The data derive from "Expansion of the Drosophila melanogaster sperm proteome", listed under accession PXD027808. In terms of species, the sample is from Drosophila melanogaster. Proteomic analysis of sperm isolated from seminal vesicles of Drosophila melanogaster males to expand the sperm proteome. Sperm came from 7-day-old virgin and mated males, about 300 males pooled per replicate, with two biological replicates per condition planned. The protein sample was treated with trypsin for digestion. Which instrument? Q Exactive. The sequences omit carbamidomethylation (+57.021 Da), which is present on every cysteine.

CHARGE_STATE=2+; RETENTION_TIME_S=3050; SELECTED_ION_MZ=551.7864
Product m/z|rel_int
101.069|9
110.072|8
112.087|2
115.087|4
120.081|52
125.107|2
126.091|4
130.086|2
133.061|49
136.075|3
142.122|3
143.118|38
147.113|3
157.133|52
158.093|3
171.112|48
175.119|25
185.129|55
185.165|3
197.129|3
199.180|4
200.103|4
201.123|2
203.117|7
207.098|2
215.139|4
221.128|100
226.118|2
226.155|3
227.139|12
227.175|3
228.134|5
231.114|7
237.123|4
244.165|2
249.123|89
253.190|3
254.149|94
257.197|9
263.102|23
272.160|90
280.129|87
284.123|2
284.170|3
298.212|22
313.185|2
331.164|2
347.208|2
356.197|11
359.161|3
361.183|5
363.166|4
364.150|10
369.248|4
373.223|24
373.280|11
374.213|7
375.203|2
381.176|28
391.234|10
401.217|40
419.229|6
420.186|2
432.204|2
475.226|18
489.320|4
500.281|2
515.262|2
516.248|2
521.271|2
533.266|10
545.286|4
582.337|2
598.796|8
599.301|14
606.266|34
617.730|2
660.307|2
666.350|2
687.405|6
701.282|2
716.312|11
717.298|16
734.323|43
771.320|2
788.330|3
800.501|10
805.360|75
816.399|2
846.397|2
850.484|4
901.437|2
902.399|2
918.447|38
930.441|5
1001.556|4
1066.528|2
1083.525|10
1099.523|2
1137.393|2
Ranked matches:
1. ALLAQMNADR	99%
Elemental formula: C45H79N15O15S | Calculated monoisotopic mass: 1101.5601 Da | Mass error: -1.7 ppm | Share of listed intensity explained: 28% | Cleavages seen: 7 of 9 | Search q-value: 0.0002 | Protein's organism: Drosophila melanogaster | Residues whose order the peaks leave open: A1-L2, A8-D9
Peak annotations:
* 101.069 = immonium Q
* 112.087 = immonium R-NH3
* 157.133 = a2
* 158.093 = y1-NH3
* 175.119 = y1
* 185.129 = b2
* 298.212 = b3
* 313.185 = LAQ internal
* 361.183 = y3
* 369.248 = b4
* 475.226 = y4
* 606.266 = y5
* 716.312 = y6-H2O
* 717.298 = y6-NH3
* 734.323 = y6
* 788.330 = y7-NH3
* 805.360 = y7
* 918.447 = y8